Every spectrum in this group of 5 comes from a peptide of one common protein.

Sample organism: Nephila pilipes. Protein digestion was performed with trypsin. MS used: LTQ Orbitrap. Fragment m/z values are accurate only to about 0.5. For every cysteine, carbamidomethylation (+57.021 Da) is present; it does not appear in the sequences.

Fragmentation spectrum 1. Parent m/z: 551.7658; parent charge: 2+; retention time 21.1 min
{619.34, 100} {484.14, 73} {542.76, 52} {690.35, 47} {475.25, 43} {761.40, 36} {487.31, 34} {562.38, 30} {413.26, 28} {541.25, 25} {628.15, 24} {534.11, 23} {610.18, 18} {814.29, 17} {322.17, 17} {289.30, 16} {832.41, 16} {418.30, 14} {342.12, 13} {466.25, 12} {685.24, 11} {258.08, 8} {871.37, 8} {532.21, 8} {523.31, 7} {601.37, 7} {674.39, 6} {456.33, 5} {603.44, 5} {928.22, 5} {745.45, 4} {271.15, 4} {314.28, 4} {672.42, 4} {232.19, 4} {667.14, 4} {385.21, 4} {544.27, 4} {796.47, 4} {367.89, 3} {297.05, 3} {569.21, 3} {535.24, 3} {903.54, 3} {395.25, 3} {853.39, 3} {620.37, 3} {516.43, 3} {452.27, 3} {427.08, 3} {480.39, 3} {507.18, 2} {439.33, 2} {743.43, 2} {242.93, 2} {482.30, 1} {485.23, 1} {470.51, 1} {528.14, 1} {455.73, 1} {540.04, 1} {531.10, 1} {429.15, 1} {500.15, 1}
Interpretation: AGAAAAAGSGEGGR
Certainty: near certain
Fragment ions: 232.19 y2, 289.30 y3, 314.28 a5, 342.12 b5, 385.21 a6, 395.25 b6-H2O, 413.26 b6, 418.30 y4, 452.27 y11²⁺, 466.25 b7-H2O, 475.25 y5, 484.14 b7, 485.23 b7+i, 516.43 y13²⁺, 523.31 b8-H2O, 541.25 b8, 542.76 parent-H2O²⁺, 544.27 y6-H2O, 562.38 y6, 601.37 y7-H2O, 610.18 b9-H2O, 619.34 y7, 620.37 y7+i, 628.15 b9, 672.42 y8-H2O, 685.24 b10, 690.35 y8, 761.40 y9, 796.47 b11-H2O, 814.29 b11, 832.41 y10, 853.39 b12-H2O, 871.37 b12, 903.54 y11

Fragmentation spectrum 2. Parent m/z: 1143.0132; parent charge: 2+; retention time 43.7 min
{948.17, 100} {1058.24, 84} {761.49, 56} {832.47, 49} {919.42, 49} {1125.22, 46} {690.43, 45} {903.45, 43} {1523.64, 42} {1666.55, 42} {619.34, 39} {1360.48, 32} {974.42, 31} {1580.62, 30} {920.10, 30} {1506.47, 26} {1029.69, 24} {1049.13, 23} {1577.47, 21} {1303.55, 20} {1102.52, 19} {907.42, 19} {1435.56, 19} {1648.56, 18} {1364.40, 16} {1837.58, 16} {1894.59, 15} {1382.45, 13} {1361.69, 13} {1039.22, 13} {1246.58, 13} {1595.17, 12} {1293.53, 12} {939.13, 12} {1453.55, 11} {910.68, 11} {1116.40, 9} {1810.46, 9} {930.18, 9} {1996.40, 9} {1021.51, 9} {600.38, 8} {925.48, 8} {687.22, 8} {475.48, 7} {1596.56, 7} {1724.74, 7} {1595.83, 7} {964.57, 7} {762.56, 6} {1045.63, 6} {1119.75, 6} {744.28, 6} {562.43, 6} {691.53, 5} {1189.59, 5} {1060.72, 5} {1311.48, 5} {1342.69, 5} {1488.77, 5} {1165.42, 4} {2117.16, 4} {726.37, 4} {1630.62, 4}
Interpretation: GIGYGP[+15.9949]GSGYGGGSGAAAAAAGSGEGGR
Certainty: very likely
Fragment ions: 562.43 y6, 600.38 b7-H2O, 619.34 y7, 687.22 b8-H2O, 690.43 y8, 691.53 y8+i, 761.49 y9, 762.56 y9+i, 832.47 y10, 903.45 y11, 907.42 b10-H2O, 910.68 y23-H2O²⁺, 919.42 y23²⁺, 925.48 b10, 939.13 y24-H2O²⁺, 948.17 y24²⁺, 964.57 b11-H2O, 974.42 y12, 1021.51 b12-H2O, 1029.69 y25²⁺, 1039.22 b12, 1045.63 y13, 1049.13 y26-H2O²⁺, 1058.24 y26²⁺, 1102.52 y14, 1165.42 b14-H2O, 1189.59 y15, 1246.58 y16, 1293.53 b16-H2O, 1303.55 y17, 1311.48 b16, 1342.69 y18-H2O, 1360.48 y18, 1364.40 b17-H2O, 1382.45 b17, 1435.56 b18-H2O, 1453.55 b18, 1506.47 b19-H2O or y19-NH3, 1523.64 y19, 1580.62 y20, 1595.83 b20, 1648.56 b21-H2O, 1666.55 b21, 1724.74 y22, 1837.58 y23, 1894.59 y24

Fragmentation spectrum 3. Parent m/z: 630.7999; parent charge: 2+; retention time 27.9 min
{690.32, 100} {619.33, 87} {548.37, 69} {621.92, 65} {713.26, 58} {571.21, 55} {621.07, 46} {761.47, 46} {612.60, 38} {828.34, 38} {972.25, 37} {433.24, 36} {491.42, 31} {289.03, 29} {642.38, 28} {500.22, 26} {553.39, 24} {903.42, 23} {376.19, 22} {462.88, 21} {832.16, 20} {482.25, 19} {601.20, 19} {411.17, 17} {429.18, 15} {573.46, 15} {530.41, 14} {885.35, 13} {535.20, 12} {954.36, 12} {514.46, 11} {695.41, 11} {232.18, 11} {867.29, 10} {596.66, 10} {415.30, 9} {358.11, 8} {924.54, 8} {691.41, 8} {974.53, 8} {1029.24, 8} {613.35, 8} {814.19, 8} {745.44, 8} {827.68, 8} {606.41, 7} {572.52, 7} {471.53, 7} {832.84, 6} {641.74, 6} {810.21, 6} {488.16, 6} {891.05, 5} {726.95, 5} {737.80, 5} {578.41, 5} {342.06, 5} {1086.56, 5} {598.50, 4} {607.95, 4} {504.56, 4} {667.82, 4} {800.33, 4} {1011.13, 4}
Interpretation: SGAAAAAAAGSGEGGR
Certainty: near certain
Fragment ions: 232.18 y2, 289.03 y3, 358.11 b5, 411.17 b6-H2O, 429.18 b6, 482.25 b7-H2O, 500.22 b7, 553.39 b8-H2O, 571.21 b8, 601.20 y7-H2O, 619.33 y7, 621.92 parent-H2O²⁺, 642.38 b9, 690.32 y8, 691.41 y8+i, 761.47 y9, 832.16 y10, 885.35 y11-H2O, 903.42 y11, 954.36 b13-H2O, 972.25 b13, 974.53 y12, 1029.24 b14, 1086.56 b15

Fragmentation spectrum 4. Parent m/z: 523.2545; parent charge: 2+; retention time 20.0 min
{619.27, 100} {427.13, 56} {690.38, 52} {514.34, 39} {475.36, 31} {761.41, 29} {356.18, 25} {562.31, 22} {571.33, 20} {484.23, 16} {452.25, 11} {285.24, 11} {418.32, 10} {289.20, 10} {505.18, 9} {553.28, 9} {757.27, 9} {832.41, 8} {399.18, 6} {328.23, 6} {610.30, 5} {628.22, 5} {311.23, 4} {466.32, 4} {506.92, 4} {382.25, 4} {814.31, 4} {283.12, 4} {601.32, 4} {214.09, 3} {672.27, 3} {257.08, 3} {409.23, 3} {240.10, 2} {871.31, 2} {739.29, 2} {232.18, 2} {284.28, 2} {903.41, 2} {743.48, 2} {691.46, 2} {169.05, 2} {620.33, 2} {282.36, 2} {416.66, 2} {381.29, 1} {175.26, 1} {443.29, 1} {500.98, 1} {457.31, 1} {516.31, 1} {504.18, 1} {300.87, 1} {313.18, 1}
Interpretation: AAAAAAGSGEGGR
Certainty: near certain
Fragment ions: 232.18 y2, 285.24 b4, 289.20 y3, 328.23 a5, 356.18 b5, 399.18 a6, 409.23 b6-H2O, 418.32 y4, 427.13 b6, 452.25 y11²⁺, 466.32 b7-H2O, 475.36 y5, 484.23 b7, 514.34 parent-H2O²⁺, 553.28 b8-H2O, 562.31 y6, 571.33 b8, 601.32 y7-H2O, 610.30 b9-H2O, 619.27 y7, 620.33 y7+i, 628.22 b9, 672.27 y8-H2O, 690.38 y8, 691.46 y8+i, 739.29 b10-H2O, 757.27 b10, 761.41 y9, 814.31 b11, 832.41 y10, 871.31 b12

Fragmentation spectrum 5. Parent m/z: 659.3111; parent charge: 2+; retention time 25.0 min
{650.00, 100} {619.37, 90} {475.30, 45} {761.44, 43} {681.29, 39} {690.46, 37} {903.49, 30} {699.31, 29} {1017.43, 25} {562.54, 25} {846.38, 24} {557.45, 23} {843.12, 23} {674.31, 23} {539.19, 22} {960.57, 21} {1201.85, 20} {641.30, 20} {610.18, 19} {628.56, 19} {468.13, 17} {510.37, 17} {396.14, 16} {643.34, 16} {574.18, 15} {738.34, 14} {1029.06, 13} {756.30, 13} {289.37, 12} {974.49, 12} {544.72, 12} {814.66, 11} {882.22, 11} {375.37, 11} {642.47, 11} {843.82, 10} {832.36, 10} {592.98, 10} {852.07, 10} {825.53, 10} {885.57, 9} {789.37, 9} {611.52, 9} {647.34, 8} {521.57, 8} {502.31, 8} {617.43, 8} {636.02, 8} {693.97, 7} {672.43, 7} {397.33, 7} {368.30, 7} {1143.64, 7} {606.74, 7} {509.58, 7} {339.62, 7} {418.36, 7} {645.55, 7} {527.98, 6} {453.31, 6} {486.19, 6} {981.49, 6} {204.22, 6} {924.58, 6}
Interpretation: GSGAAAAAAAGSGEGGR
Certainty: near certain
Fragment ions: 289.37 y3, 418.36 y4, 468.13 b7-H2O, 475.30 y5, 486.19 b7, 539.19 b8-H2O, 557.45 b8, 562.54 y6, 619.37 y7, 628.56 b9, 650.00 parent-H2O²⁺, 672.43 y8-H2O, 681.29 b10-H2O, 690.46 y8, 699.31 b10, 738.34 b11-H2O, 756.30 b11, 761.44 y9, 825.53 b12-H2O, 832.36 y10, 885.57 y11-H2O, 903.49 y11, 974.49 y12, 1143.64 b16

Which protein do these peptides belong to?
Major ampullate spidroin 3B variant 1 (MaSp3B1, A0A8X6QY90).

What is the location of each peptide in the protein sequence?
AAAAAAGSGEGGR (180-192), GIGYGPGSGYGGGSGAAAAAAGSGEGGR (318-345), GSGAAAAAAAGSGEGGR (450-466), SGAAAAAAAGSGEGGR (451-466), AGAAAAAGSGEGGR (841-854).

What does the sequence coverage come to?
72/1168 residues (6%).